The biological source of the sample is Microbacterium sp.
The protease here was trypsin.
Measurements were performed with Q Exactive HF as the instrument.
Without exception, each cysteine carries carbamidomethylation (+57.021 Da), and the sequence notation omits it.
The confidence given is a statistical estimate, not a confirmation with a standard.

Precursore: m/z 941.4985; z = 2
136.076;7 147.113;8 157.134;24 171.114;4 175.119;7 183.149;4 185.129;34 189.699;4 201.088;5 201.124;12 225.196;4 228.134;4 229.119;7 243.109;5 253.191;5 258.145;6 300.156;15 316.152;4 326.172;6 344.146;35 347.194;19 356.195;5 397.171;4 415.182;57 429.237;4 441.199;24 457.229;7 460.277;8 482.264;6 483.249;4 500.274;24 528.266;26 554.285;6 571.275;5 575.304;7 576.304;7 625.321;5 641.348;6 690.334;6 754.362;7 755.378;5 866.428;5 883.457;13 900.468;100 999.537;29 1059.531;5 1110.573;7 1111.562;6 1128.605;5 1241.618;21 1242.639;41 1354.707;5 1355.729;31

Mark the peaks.
ion	m/z
y1 +K	147.11
y3 +AE	347.19
y4 +I	460.28
y5 +D	575.30
y6 +D	690.33
y8 +PI	900.47
y9 +V	999.54
y9++	500.27
b2 +AL	185.13
b3 +D	300.16
b4 +D	415.18
b5 +I	528.27
b6 +L	641.35
b8 +NQ	883.46
y2-H2O	258.15
y10-NH3	1110.57
b4-H2O	397.17
b8-NH3	866.43
a2	157.13
internal AE	201.09
internal LD-CO	201.12
internal LN	228.13
internal LD	229.12
internal NQ	243.11
internal PID	326.17
internal LDD	344.15
internal LNQ	356.20
internal PIDD	441.20
internal LDDI	457.23
internal PIDDI	554.29
internal PIDDIA	625.32

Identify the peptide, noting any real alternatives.
1. ALDDILNQVPIDDIAEK | 99%

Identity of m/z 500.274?
The ion at m/z 500.274 is y9++, corresponding to the last 9 residues (VPIDDIAEK), charge 2+.

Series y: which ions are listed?
y1, y3, y4, y5, y6, y8 and y9.

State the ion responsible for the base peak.
m/z: 900.468 | Ion: y8 | Description: the last 8 residues (PIDDIAEK), charge 1+